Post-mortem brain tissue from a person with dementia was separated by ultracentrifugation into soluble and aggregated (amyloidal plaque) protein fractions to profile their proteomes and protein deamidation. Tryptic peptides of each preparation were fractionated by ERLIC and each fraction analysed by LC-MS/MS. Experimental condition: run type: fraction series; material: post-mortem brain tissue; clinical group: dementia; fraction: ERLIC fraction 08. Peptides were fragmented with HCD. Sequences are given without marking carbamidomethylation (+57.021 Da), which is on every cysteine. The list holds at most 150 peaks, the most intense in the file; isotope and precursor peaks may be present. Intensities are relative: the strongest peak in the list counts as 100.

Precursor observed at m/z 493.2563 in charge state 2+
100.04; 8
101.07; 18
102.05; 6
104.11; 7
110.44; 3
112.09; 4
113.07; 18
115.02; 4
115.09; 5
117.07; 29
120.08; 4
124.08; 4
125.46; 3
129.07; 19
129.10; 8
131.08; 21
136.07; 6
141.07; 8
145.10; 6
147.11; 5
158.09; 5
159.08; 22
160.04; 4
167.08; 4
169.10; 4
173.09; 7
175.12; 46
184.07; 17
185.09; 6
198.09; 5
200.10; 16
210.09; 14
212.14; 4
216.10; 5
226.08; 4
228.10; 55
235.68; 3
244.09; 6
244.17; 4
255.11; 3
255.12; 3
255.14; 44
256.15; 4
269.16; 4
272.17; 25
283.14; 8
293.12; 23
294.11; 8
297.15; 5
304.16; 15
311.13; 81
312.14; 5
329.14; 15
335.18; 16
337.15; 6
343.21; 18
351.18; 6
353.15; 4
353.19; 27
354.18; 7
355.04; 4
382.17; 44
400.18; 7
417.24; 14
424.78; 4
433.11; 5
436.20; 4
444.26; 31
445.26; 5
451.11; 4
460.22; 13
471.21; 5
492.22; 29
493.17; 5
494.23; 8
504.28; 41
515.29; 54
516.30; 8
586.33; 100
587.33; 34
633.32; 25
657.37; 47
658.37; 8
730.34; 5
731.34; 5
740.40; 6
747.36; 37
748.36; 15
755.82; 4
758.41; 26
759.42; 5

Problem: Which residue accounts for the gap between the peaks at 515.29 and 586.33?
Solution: Gap of 71.04 observed, consistent with residue mass 71.04 for alanine (A).

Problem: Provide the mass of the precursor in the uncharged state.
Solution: The calculation (m/z − 1.00728) × 2 returns 984.498 Da.

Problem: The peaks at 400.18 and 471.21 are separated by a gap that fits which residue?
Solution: The spacing comes out at 71.03. That corresponds to alanine (A), residue mass 71.04.

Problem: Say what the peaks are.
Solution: 175.12: y1 +R, 272.17: y2 +P, 515.29: y4 +DK, 586.33: y5 +A, 657.37: y6 +A, 758.41: y7 +T, 228.10: b2 +[Carbamyl]-SP, 329.14: b3 +T, 400.18: b4 +A, 471.21: b5 +A, 158.09: y1-NH3, 255.14: y2-NH3, 740.40: y7-H2O, 210.09: b2-H2O, 311.13: b3-H2O, 382.17: b4-H2O, 200.10: a2, 145.10: int TA-CO, 173.09: int TA, 112.09: R-NH3 immonium, 256.15: y2-NH3 M+1, 312.14: b3-H2O M+1, 516.30: y4 M+1, 587.33: y5 M+1, 658.37: y6 M+1, 759.42: y7 M+1

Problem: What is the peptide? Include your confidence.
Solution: [Carbamyl]-SPTAADKPR (almost certain, 99%)

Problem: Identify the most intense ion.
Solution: Ion: y5. m/z: 586.33. Corresponds to the last 5 residues (ADKPR), charge 1+.

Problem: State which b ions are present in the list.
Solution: b2, b3, b4 and b5.